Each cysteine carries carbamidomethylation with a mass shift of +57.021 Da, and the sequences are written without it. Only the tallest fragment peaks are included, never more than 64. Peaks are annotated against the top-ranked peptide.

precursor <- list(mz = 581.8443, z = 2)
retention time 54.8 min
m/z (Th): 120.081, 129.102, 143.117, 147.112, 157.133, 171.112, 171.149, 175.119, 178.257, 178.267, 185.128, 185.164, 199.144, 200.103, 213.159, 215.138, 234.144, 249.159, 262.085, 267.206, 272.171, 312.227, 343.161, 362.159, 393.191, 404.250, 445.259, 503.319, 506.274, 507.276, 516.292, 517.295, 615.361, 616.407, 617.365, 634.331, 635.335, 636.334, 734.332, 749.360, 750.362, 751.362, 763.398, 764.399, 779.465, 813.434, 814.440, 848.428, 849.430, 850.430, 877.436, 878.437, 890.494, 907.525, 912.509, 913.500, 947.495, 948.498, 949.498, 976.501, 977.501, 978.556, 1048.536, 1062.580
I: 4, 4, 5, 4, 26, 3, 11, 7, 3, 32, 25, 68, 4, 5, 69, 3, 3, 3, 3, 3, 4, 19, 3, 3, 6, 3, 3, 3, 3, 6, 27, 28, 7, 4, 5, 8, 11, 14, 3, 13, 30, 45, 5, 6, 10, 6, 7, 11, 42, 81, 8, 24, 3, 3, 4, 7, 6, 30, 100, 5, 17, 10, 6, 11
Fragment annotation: y1 at 147.112, y2 at 234.144, y4 at 404.250, y5 at 503.319, y6 at 616.407, y7 at 779.465, y8 at 907.525, y9 at 978.556, b2 at 185.128, y1-H2O at 129.102, y8-NH3 at 890.494, y8-H2O^2 at 445.259, b9-NH3 at 912.509, a2 at 157.133
Peptide matches:
1. ALAQYLVAVSK, 0.90
Modifications: none | Chemical formula: C54H91N13O15 | Calculated mass: 1161.6758 Da | Precursor error: -1.5 ppm | Share of listed intensity explained: 11% | Cleavages seen: 8 of 10 | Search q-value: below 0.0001 | From protein: Huntingtin (HTT, A0A096ML42) | Location: 2216-2226 | Residues the ladder does not order: A1-L2, A8-V9
Looks chimeric with: VLVVDQLSMR, 2+, precursor 580.33. Ions: y1 at 175.119, b2 at 213.159, b3 at 312.227, y3 at 393.191, y4 at 506.274, y5 at 634.331, y6 at 749.360, y7 at 848.428, y8 at 947.495

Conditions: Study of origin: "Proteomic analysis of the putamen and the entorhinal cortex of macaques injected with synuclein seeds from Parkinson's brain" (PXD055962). Putamen and entorhinal cortex patches lysed in RIPA; 5 µg protein short SDS-PAGE, in-gel trypsin digestion, peptide extraction; label-free LC-MS/MS on Orbitrap Fusion Lumos. Sample conditions: organism: Papio (baboon). Proteins were digested with trypsin. Spectra from Orbitrap Fusion Lumos, fragmentation method HCD.